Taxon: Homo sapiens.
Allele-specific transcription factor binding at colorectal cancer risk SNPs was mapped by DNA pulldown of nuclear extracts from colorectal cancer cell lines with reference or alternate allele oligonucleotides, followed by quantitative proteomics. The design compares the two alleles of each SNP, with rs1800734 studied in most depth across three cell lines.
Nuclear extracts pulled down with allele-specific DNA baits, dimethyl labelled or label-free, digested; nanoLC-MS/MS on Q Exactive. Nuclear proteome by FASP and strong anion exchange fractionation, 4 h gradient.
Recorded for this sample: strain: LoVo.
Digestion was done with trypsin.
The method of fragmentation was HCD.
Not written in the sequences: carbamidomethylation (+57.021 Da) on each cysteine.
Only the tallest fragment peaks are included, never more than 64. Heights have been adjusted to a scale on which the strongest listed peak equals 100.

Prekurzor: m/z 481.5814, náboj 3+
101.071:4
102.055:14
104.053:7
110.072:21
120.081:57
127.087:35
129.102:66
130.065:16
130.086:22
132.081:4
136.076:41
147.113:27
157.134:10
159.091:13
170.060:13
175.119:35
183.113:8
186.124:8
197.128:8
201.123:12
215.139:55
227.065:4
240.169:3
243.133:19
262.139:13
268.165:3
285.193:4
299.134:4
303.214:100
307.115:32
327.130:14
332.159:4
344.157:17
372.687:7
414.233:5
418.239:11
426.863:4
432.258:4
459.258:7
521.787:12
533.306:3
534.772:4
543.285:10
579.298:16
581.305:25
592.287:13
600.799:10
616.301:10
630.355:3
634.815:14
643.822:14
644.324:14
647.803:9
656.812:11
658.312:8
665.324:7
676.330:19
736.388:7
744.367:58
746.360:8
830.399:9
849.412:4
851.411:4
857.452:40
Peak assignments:
  102.055 imm. E
  129.102 a(1)
  136.076 imm. Y
  175.119 y(1)
  186.124 int. GK
  303.214 y(2)
  372.687 y(5)^2+
  414.233 int. DGKL
  418.239 y(3)
  521.787 y(8)^2+
  579.298 y(9)^2+
  581.305 y(4)
  634.815 b(10)^2+
  643.822 y(10)^2+
  644.324 y(10)^2+ isotope
  744.367 y(5)
  857.452 y(6)
ID: [+43.0058]-IEDGKLYYDKR [99%]
Monoisotopic mass: 1441.7201 Da | Precursor mass error: +1.5 ppm | Matched intensity: 45% | Precursor neutral mass: 1441.722 Da | Stretches of unproven order: G4-K5